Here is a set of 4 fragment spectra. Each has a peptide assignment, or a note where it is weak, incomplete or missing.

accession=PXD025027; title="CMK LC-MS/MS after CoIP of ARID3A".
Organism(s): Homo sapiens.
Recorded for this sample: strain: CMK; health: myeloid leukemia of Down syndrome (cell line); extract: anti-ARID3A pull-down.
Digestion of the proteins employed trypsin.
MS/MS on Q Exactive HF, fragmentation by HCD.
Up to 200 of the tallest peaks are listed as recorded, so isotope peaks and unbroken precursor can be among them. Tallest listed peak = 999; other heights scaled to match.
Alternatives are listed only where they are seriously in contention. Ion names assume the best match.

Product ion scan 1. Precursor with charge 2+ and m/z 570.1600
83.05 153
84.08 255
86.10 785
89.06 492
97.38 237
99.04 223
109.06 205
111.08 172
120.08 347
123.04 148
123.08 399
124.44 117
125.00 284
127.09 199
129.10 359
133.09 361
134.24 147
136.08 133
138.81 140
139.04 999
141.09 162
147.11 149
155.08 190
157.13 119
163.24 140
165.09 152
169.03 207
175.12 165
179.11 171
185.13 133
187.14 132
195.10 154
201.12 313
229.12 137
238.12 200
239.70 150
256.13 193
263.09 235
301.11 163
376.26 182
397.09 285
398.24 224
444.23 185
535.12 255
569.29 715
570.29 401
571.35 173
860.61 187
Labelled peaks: none made
Peptide: unknown

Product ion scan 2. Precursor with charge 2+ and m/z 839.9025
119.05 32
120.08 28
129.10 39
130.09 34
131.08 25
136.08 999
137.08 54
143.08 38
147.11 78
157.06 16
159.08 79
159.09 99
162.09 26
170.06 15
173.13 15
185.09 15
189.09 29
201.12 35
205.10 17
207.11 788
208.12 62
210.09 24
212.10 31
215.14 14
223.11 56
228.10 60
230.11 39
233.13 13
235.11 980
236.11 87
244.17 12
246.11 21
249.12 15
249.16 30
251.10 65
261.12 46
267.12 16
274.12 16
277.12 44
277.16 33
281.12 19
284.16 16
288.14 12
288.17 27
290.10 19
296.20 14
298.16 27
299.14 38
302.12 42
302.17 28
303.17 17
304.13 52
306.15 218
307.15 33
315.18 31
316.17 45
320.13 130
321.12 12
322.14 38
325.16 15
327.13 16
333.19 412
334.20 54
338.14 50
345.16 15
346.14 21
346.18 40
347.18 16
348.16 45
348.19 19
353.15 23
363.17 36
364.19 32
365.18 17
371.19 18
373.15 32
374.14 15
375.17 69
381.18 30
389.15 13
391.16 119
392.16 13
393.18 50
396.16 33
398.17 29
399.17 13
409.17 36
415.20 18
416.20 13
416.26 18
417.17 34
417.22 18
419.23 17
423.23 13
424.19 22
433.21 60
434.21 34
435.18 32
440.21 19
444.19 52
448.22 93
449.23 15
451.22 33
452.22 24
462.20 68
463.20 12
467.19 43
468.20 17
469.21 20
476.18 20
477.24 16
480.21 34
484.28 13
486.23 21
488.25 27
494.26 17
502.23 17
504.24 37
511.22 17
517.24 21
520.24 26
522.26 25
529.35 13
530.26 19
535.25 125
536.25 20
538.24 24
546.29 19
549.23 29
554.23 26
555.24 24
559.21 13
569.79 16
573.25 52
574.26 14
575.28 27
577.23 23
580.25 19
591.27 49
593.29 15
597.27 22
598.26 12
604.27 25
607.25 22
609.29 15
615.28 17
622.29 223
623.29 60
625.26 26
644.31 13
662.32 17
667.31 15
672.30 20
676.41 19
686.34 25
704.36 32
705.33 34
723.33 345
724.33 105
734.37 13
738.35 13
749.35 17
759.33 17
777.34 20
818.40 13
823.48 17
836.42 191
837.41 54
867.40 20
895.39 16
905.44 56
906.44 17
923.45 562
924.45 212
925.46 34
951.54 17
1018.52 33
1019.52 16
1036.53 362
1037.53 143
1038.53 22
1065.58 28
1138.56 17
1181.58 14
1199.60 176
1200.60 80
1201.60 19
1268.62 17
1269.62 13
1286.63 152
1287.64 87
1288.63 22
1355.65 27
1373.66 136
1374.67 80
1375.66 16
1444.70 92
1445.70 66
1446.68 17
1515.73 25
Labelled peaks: none made
Peptide: not identified

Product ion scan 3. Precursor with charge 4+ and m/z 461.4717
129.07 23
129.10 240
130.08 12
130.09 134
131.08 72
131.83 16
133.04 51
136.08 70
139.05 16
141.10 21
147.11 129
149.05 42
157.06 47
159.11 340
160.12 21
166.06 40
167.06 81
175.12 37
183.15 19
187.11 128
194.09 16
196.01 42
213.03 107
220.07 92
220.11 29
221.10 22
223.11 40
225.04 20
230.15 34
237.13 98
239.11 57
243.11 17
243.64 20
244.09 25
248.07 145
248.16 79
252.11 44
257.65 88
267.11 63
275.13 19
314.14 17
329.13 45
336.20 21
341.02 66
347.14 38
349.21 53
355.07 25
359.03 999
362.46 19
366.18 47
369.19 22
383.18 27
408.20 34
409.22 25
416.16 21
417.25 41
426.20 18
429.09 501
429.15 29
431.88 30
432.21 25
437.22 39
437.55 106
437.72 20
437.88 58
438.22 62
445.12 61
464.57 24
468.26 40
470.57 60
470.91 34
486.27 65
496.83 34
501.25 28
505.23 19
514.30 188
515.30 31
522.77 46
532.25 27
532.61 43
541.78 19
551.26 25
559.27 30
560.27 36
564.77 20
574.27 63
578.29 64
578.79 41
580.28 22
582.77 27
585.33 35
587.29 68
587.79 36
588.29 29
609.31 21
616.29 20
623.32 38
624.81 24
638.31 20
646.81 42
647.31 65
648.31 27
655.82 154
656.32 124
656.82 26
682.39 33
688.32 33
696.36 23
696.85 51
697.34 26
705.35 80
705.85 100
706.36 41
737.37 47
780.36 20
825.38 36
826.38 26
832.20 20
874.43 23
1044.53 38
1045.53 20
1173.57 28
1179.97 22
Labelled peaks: none made
Peptide: none found

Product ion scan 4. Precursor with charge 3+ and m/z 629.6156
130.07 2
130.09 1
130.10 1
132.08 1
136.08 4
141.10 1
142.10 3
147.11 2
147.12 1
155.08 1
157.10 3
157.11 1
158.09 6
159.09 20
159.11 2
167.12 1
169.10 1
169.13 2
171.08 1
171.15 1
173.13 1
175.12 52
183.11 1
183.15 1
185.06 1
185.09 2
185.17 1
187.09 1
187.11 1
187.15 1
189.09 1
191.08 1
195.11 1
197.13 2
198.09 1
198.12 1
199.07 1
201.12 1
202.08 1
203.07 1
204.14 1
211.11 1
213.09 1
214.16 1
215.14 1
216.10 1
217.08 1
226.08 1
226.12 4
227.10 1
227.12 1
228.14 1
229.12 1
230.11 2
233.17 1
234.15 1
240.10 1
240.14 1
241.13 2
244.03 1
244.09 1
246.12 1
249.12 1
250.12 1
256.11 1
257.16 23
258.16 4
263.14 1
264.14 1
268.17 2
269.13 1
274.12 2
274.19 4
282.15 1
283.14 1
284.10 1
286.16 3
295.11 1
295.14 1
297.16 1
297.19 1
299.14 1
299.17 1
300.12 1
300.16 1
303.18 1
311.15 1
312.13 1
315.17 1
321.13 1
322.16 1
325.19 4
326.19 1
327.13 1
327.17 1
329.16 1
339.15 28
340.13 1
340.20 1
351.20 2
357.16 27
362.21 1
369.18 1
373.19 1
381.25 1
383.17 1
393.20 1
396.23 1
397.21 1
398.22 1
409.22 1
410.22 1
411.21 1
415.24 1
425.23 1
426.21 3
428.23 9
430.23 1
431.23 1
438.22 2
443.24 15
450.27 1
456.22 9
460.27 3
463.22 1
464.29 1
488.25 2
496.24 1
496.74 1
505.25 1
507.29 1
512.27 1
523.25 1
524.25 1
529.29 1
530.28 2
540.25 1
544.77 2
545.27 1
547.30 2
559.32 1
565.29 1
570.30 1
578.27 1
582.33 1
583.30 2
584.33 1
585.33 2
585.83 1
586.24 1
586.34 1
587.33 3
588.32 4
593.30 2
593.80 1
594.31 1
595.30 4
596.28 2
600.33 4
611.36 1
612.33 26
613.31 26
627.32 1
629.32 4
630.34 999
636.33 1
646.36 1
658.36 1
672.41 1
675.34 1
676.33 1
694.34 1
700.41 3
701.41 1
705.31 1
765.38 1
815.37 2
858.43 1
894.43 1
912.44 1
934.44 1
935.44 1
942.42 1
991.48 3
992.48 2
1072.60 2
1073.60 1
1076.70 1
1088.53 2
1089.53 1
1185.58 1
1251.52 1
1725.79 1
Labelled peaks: none made
Peptide: no confident match